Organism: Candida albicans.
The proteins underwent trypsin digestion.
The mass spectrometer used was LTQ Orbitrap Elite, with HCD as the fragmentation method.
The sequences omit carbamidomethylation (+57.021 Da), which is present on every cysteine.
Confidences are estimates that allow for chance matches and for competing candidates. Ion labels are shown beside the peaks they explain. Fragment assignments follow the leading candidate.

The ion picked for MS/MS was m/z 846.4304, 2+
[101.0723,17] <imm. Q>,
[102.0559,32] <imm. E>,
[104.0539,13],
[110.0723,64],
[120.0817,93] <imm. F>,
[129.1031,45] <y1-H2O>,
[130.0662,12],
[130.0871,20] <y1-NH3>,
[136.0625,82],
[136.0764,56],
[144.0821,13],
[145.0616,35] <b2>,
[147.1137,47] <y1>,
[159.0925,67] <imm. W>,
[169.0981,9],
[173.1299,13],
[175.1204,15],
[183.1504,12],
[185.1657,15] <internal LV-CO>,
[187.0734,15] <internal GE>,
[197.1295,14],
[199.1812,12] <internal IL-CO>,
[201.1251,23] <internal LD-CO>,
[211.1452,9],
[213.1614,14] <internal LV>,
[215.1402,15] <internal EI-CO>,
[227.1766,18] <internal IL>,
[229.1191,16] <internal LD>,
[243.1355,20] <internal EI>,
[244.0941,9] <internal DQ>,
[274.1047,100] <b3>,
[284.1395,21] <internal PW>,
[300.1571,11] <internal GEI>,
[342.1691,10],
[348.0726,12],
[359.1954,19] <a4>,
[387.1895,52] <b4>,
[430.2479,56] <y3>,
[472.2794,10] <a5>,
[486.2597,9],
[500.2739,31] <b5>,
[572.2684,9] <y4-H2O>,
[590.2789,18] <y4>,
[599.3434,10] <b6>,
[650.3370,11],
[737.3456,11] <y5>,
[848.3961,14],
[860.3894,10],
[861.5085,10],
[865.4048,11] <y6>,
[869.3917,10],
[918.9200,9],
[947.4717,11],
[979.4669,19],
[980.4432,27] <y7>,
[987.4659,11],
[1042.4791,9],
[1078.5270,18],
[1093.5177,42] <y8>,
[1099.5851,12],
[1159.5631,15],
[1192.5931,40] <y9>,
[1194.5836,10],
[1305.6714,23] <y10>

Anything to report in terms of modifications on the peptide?
None.

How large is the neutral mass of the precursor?
The expression (m/z − 1.00728) × 2 evaluates to 1690.846 Da.

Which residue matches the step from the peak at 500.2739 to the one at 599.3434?
A residue mass of 99.0684, that of valine (V), matches the observed gap of 99.0695.

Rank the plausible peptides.
SGEILVLDQFCPWK
Reliability: almost certain, 99%
Could also be: n/a

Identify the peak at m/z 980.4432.
The annotation at m/z 980.4432 is y7, which stands for the last 7 residues (DQFCPWK), charge 1+.

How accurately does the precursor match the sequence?
Calculated m/z: 846.4267; error: +4.4 ppm.

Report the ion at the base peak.
m/z 274.1047 is labelled b3, which refers to the first 3 residues (SGE), charge 1+.

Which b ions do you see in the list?
b2, b3, b4, b5 and b6.